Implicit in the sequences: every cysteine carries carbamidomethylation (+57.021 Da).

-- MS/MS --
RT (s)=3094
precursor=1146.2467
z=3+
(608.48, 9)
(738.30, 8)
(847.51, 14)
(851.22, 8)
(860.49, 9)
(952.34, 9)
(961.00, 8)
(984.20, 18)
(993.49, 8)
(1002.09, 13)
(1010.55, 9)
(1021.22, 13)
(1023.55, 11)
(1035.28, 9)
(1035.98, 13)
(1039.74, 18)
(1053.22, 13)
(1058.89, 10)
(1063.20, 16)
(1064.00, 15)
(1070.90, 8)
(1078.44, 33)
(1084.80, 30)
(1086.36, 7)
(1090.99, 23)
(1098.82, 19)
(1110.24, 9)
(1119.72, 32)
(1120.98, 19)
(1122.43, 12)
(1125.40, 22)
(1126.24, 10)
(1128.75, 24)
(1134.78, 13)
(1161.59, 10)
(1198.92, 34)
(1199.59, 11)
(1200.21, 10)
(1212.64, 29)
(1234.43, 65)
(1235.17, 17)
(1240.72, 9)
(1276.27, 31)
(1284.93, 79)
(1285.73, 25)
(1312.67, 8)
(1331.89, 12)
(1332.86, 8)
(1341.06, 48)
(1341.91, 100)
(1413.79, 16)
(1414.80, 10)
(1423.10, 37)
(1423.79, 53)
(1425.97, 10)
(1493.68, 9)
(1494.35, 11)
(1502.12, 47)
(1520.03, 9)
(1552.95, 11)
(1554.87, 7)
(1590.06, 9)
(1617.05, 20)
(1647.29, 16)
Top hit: GEFTGTYITAVTATSNEIKE[Methyl]SPLHGTQNTINK, very low, 20%; alternatively GEFTGTYITAVTATSNEIK[Methyl]ESPLHGTQNTINK, very low, 10%
The fragments leave the site open.
Measured neutral mass: 3435.718 Da
Marked peaks under the best match: 608.48 is y16+++; 738.30 is b7-H2O; 847.51 is y15++; 984.20 is b19-H2O++; 993.49 is b19++; 1023.55 is b10-H2O; 1063.20 is y19++; 1098.82 is y20++; 1198.92 is y22++; 1234.43 is y23++; 1284.93 is y24++; 1312.67 is b13; 1341.06 is y25++; 1413.79 is b14 or y26-H2O++; 1423.10 is y26++; 1502.12 is y28++

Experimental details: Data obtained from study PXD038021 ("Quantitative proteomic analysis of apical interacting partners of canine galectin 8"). Taxonomy: Canis lupus familiaris. The peptides result from digestion with trypsin. Mass spectrometer LTQ Orbitrap Elite, fragmentation CID. Fragment tolerance: 0.5 m/z.